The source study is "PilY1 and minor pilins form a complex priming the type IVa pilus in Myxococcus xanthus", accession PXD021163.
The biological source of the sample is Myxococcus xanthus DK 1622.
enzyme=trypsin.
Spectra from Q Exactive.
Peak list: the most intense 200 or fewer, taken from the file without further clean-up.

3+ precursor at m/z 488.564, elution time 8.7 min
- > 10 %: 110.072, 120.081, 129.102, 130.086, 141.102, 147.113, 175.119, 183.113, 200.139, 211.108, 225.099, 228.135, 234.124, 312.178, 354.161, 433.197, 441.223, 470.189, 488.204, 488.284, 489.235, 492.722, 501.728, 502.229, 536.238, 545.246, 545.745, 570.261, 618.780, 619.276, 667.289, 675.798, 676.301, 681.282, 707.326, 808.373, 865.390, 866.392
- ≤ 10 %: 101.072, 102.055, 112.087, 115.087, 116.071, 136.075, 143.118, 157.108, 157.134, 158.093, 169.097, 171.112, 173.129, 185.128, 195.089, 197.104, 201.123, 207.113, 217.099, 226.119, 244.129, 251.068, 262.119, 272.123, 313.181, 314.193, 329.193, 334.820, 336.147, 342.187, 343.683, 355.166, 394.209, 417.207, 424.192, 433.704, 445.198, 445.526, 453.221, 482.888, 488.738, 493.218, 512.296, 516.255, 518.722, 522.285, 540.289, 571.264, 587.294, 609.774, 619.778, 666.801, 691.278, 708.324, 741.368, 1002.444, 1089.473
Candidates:
1. LNFSHGTHEEHR (99%)
Molecular formula: C62H90N22O20
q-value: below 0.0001
Stretches of unproven order: none
Annotation: [(102.06, "immonium E"), (110.07, "immonium H"), (112.09, "immonium R-NH3"), (120.08, "immonium F"), (157.11, "y1-H2O"), (158.09, "y1-NH3"), (175.12, "y1"), (195.09, "internal HG"), (197.10, "internal SH-CO"), (200.14, "a2"), (211.11, "b2-NH3"), (225.10, "internal SH"), (228.14, "b2"), (234.12, "internal NF-CO"), (262.12, "internal NF"), (312.18, "y2"), (313.18, "y2 13C"), (354.16, "y5 2+"), (424.19, "y3-NH3"), (433.20, "y7 2+"), (441.22, "y3"), (482.89, "prec-NH3 3+"), (492.72, "y8-H2O 2+"), (493.22, "y8-NH3 2+"), (501.73, "y8 2+"), (502.23, "y8 2+ 13C"), (536.24, "y9-H2O 2+"), (545.25, "y9 2+"), (545.75, "y9 2+ 13C"), (570.26, "y4"), (571.26, "y4 13C"), (609.77, "y10-H2O 2+"), (618.78, "y10 2+"), (619.28, "y10 2+ 13C"), (619.78, "y10 2+ 13C2"), (666.80, "y11-H2O 2+"), (667.29, "y11-NH3 2+"), (675.80, "y11 2+"), (676.30, "y11 2+ 13C"), (707.33, "y5"), (708.32, "y5 13C"), (808.37, "y6"), (865.39, "y7"), (866.39, "y7 13C"), (1002.44, "y8"), (1089.47, "y9")]